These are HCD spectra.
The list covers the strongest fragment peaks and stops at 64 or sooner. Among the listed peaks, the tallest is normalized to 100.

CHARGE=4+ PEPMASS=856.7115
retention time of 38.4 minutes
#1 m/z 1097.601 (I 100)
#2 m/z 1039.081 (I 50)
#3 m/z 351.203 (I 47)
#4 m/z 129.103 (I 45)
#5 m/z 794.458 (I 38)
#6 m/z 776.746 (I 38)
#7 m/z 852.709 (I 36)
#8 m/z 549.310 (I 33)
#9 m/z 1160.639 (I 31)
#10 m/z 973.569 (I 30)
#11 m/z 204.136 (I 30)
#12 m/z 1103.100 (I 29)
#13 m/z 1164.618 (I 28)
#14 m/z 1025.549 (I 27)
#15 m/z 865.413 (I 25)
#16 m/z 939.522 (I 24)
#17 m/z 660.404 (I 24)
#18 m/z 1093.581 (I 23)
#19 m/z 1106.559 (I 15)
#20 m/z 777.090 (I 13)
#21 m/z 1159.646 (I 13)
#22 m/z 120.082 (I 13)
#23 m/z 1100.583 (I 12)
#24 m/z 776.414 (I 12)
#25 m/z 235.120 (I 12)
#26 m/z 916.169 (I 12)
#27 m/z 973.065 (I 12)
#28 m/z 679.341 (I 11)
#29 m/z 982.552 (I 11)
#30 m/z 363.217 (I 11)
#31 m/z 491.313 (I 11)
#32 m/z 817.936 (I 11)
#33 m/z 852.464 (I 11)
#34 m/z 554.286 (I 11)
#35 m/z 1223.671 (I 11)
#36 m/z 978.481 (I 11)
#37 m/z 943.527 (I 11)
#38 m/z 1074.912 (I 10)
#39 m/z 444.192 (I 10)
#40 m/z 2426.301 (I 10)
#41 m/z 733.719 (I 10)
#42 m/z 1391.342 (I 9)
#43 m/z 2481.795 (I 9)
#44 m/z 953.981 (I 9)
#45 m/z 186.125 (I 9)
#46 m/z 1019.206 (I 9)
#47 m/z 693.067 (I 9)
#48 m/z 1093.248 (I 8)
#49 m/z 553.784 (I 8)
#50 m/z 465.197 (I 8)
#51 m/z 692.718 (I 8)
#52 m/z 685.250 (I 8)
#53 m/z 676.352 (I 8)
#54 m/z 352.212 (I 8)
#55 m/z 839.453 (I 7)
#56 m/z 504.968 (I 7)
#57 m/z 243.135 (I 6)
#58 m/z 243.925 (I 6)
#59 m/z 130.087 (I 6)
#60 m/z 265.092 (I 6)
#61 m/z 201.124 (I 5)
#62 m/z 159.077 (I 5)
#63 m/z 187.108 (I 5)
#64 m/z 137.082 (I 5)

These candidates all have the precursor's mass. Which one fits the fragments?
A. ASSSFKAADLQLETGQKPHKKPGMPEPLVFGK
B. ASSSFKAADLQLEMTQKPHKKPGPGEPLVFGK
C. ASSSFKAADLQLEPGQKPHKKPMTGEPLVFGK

Option B. For the b and y ions, the match counts are 15 for A, 22 for B and 15 for C.

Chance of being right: 0.99
Explained peaks: y2 (204.136) | y3 (351.203) | y6 (660.404) | y9 (943.527) | y11 (1097.601) | y11++ (549.310) | y15++ (794.458) | y18++ (973.065) | y19+++ (692.718) | y20++ (1103.100) | y21++ (1159.646) | y22++ (1223.671) | y26+++ (939.522) | b2 (159.077) | b7 (679.341) | b9 (865.413) | b10 (978.481) | b11 (1106.559) | b11++ (553.784) | b20+++ (733.719) | b21+++ (776.414) | b31+++ (1093.248) | y1-H2O (129.103) | y1-NH3 (130.087) | y2-H2O (186.125) | y2-NH3 (187.108) | y10-H2O (982.552) | precursor-NH3++++ (852.464) | PH internal (235.120) | LE internal (243.135) | KPH internal (363.217) | KPHK internal (491.313) | immonium F (120.082) | b11++ iso1 (554.286) | precursor-NH3++++ iso1 (852.709) | b31+++ iso1 (1093.581)